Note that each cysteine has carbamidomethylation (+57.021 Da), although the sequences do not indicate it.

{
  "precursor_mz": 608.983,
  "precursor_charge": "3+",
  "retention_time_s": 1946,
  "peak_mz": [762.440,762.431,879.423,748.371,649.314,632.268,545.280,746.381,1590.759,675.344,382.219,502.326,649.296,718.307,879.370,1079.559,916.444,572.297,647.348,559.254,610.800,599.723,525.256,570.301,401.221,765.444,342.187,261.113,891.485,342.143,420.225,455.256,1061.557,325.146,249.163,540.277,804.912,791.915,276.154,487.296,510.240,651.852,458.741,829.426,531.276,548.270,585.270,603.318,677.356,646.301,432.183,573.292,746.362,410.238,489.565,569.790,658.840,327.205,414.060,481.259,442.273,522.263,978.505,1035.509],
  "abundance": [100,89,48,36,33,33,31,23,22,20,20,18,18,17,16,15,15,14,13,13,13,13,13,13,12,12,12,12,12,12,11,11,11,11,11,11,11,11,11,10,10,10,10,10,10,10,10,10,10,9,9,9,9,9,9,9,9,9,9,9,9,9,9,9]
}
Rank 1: VVQQGYATSEPYLIEK
Posterior probability: 99%
Share of listed intensity explained: 30%
Protein: ABC transporter substrate-binding protein (CCNA_02716, A0A0H3CCW7)
Location: 182-197
Order not fixed by the main ion series: V1-Q3, G5-Y6, P11-Y12, E15-K16
Assignments:
276.154: y2+
327.205: b3+
455.256: b4+
502.326: y4+
531.276: y9-H2O++
540.277: y9++
603.318: precursor-NH3+++
647.348: a6+
675.344: b6+
746.381: b7+
762.440: y6+
804.912: y14-H2O++
829.426: b8-H2O+
891.485: y7+
916.444: b9-H2O+
978.505: y8+
1061.557: y9-H2O+
1079.559: y9+

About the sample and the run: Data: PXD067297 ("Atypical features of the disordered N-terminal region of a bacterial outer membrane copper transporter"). Sampled organism(s): Caulobacter vibrioides NA1000. Recorded for this sample: strain: NA1000; medium: PYE. Proteolysis was carried out with trypsin. Tandem mass spectra were obtained on timsTOF Pro.